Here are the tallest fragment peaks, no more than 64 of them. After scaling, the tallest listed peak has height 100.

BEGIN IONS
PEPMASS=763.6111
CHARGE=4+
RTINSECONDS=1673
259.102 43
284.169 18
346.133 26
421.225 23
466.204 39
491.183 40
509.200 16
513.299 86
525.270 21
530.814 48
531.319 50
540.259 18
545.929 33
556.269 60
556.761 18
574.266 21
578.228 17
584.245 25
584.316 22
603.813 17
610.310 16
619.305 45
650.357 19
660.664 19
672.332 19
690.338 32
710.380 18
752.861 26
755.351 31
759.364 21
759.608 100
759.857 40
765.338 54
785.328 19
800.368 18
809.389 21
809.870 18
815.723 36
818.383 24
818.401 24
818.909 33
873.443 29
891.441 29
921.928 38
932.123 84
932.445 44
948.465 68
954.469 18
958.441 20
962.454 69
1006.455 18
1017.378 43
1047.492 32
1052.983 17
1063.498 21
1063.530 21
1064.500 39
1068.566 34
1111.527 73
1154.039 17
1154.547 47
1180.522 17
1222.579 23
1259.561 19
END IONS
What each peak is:
259.102 b2
284.169 y2
346.133 b3
421.225 y3
491.183 b4-H2O
509.200 b4
545.929 y14+++
556.269 y9++
759.364 p-NH3++++
785.328 b7-NH3
809.389 y14-H2O++
809.870 y14-NH3++
818.401 y14++
818.909 y14++ iso1
873.443 y7-H2O
891.441 y7
948.465 y8
954.469 y17++
958.441 b9
962.454 b19-NH3++
1047.492 y19++
1111.527 y9
1154.039 y22++
1222.579 y23++
1259.561 b24++
Putative peptide: [Carbamidomethyl]-NSSYVHGGVDASGKPQEAVYGQNDIHHK
Reliability: likely, 70%
Neutral mass: 3050.415 Da

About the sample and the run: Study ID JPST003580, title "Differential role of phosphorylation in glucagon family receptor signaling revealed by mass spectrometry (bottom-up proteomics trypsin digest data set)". The sample material stems from Homo sapiens. Proteolysis was carried out with trypsin.